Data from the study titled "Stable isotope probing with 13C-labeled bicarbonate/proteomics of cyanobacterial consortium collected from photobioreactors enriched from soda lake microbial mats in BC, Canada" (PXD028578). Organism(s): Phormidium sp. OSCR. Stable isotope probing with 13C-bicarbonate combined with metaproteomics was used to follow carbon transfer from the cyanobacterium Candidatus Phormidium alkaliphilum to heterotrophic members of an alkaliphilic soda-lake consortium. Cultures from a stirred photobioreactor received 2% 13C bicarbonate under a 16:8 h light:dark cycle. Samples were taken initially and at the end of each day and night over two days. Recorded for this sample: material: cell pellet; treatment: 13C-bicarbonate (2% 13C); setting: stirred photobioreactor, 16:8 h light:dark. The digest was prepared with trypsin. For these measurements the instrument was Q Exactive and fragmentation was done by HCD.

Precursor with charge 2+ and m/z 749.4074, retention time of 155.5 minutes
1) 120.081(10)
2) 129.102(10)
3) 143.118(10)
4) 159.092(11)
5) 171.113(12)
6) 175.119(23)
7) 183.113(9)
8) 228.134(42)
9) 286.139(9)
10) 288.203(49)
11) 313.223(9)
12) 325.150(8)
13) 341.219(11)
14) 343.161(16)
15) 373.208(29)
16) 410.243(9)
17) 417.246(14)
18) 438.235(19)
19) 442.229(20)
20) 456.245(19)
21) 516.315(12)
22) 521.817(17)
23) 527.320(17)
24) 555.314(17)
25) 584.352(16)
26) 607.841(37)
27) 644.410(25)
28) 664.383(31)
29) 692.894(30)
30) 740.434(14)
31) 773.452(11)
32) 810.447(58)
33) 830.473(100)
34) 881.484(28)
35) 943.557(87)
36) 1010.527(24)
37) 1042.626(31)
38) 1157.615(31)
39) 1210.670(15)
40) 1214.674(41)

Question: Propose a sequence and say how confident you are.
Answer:
1) GVALFEAPEPLAQR (prob. 0.99)

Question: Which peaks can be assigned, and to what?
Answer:
m/z 120.081: imm F
m/z 129.102: a2
m/z 175.119: y1
m/z 228.134: b3
m/z 313.223: a4
m/z 341.219: b4
m/z 410.243: int PLAQ
m/z 584.352: y5
m/z 810.447: y7
m/z 881.484: y8
m/z 1010.527: y9

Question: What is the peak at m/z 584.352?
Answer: You are looking at y5 at m/z 584.352, which corresponds to the last 5 residues (PLAQR), charge 1+.